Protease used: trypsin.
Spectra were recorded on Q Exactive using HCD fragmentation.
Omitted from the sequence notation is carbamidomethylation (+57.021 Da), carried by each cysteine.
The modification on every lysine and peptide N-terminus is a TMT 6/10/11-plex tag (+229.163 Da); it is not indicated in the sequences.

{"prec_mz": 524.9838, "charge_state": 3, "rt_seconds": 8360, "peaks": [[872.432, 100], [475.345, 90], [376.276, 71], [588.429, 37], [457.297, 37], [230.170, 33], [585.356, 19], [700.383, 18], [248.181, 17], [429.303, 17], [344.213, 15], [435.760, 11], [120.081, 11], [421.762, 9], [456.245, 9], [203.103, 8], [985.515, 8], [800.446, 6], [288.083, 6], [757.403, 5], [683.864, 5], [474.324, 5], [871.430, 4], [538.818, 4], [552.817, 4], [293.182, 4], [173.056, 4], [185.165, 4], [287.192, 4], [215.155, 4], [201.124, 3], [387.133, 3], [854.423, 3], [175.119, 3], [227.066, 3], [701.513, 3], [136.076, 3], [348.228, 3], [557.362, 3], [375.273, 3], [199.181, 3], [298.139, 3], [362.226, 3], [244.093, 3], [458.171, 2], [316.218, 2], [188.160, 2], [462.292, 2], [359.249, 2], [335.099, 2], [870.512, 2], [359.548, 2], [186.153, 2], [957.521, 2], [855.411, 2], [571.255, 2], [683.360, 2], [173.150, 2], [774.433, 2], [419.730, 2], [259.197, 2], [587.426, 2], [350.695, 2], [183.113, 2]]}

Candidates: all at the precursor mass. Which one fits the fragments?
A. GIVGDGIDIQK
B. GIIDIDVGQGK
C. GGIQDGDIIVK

Final answer: C, GGIQDGDIIVK.

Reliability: 99%
Peak assignments:
376.28: y1
475.35: y2
588.43: y3
701.51: y4
287.19: b1
344.21: b2
457.30: b3
585.36: b4
700.38: b5
757.40: b6
872.43: b7
985.52: b8
359.25: y1-NH3
683.36: b5-NH3
854.42: b7-H2O
855.41: b7-NH3
259.20: a1
316.22: a2
429.30: a3
557.36: a4
957.52: a8
173.06: internal-DG
244.09: internal-QD
288.08: internal-DGD
230.17: whole tag